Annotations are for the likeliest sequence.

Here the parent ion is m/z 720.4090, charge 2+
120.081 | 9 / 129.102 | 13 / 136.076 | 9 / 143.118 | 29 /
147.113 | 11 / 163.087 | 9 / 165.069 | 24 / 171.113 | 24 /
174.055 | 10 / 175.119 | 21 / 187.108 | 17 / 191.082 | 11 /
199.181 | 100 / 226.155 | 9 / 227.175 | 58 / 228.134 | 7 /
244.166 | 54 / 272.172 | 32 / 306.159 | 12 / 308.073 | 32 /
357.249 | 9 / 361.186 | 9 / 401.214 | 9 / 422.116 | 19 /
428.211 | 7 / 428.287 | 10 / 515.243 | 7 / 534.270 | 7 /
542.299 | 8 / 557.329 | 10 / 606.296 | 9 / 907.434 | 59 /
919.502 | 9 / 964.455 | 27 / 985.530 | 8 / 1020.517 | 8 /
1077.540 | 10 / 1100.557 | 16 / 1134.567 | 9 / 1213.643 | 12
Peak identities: 147.113 (y1), 244.166 (y2), 357.249 (y3), 428.287 (y4), 557.329 (y5), 985.530 (y9), 1100.557 (y10), 1213.643 (y11), 227.175 (b2), 129.102 (y1-H2O), 226.155 (y2-H2O), 199.181 (a2), 428.211 (internal NIEA)
Best candidate: ILLDNSNIEALPK (0.99)
Mods: none | Molecular formula: C64H110N16O21 | Theoretical neutral mass: 1438.8031 Da | Cleavages seen: 8 of 12 | Species: Spodoptera frugiperda | Order not shown by the fragments: N5-I8

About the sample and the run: Species in the dataset: Spodoptera frugiperda and Trichoplusia ni. Conditions of this sample: strain: Sf21; material: cells; extract: tryptic peptides, high pH reversed-phase prefractionated; method: MaxQuant Andromeda peak list, HCD FTMS. Protease for the digest: trypsin. Multiply charged fragments may be listed at their singly charged m/z, since the data were charge-deconvoluted.